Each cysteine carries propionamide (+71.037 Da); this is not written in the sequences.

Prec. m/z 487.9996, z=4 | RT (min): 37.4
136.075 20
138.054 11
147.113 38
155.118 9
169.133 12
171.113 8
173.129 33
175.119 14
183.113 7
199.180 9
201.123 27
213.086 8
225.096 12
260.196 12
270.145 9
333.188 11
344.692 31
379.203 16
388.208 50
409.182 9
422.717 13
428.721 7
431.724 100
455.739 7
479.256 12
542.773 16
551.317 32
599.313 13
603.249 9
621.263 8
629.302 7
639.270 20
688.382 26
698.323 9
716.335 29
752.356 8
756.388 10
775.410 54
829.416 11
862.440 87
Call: AAHETEIILDHEKEWK
Est. probability: 90%
PTMs: none | Calculated monoisotopic mass: 1947.9690 Da | Mass error: +0.1 ppm | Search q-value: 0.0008 | Protein: Arginine--tRNA ligase, cytoplasmic (RARS1, A7YW98) | Precursor neutral mass: 1947.969 Da
Peak annotations:
mz,ion
147.113,y1
333.188,y2
409.182,b4
428.721,y6^2+
542.773,y8^2+
599.313,y9^2+
621.263,b6-18
639.270,b6
752.356,b7

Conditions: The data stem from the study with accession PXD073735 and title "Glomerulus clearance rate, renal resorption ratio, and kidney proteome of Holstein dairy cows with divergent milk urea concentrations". The sample was prepared from Bos taurus. Experimental condition: strain: German Holstein; material: kidney cortex and medulla; medium: total mixed ration, 15% crude protein. The proteins were cleaved with trypsin. Tandem mass spectra were obtained on Q Exactive HF.